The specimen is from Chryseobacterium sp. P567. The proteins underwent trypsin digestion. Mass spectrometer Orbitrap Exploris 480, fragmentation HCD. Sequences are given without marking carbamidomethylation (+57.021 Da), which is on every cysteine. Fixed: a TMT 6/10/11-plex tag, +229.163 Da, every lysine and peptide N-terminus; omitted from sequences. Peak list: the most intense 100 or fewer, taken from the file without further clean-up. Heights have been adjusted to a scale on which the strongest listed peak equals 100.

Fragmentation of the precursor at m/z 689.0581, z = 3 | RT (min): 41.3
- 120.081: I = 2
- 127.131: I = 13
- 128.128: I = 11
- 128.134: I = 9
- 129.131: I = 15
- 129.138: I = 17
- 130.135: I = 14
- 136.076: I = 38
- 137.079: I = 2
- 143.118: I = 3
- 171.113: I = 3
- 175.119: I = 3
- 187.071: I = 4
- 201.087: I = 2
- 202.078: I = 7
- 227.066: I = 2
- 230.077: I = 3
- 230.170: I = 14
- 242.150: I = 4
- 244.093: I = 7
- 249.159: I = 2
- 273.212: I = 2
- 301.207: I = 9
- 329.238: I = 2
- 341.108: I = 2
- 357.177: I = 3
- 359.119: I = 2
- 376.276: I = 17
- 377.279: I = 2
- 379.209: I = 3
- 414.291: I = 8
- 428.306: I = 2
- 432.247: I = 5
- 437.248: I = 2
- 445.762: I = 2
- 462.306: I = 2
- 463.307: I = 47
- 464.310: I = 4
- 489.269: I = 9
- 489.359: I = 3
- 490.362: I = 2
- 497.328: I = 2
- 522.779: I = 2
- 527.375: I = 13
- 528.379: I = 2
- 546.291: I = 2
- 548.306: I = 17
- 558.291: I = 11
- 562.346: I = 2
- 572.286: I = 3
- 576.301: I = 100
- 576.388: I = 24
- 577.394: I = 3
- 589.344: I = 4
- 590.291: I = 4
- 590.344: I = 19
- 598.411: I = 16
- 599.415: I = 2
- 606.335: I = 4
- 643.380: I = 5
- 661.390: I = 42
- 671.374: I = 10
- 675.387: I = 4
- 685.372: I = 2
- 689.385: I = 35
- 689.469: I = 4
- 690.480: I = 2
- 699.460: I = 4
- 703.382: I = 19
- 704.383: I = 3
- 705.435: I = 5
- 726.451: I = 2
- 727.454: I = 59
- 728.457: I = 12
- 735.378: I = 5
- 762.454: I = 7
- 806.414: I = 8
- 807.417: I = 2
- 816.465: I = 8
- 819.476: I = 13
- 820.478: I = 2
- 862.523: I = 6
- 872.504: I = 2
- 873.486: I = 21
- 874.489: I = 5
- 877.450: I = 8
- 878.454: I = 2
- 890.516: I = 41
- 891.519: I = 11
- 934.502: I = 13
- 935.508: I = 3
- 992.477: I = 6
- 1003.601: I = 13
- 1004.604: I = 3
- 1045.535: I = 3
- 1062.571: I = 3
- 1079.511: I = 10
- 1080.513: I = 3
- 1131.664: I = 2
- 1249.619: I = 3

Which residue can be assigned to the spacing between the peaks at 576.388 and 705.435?
Spacing 129.047 -> glutamate (E), residue mass 129.043.

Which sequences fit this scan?
ALIAEYLQN[Deamidated]GGEISK
Conf.: near certain, 99%

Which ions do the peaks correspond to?
y1 +K	376.276
y2 +S	463.307
y3 +I	576.388
y4 +E	705.435
y5 +G	762.454
y6 +G	819.476
y7 +N[Deamidated]	934.502
y8 +Q	1062.571
b1 +A	301.207
b2 +L	414.291
b3 +I	527.375
b4 +A	598.411
b5 +E	727.454
b6 +Y	890.516
b7 +L	1003.601
b8 +Q	1131.664
y8-NH3	1045.535
y8-H2O++	522.779
b6-H2O	872.504
a1	273.212
a5	699.460
a6	862.523
int. GE	187.071
int. AE	201.087
int. N[Deamidated]GG	230.077
int. LQ	242.150
int. QN[Deamidated]	244.093
int. LQN[Deamidated]	357.177
int. N[Deamidated]GGE	359.119
Y immonium	136.076
tag ion	230.170
tag reporter	127.131
tag reporter	128.128
tag reporter	128.134
tag reporter	129.131
tag reporter	129.138
tag reporter	130.135
Y immonium isotope	137.079
y1 isotope	377.279
y2 isotope	464.310
b3 isotope	528.379
y3 isotope	577.394
b4 isotope	599.415
b5 isotope	728.457
y6 isotope	820.478
b6 isotope	891.519
y7 isotope	935.508
b7 isotope	1004.604

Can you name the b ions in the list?
b1, b2, b3, b4, b5, b6, b7 and b8.

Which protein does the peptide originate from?
Iron-sulfur cluster biogenesis protein NfuA (EG352_11340, A0A1Z3W4L4, Chryseobacterium indologenes), residues 180 to 194 (shared; other genes: 1).

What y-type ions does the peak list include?
y1, y2, y3, y4, y5, y6, y7 and y8.

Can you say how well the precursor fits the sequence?
+0.8 ppm, based on a calculated m/z of 689.0576.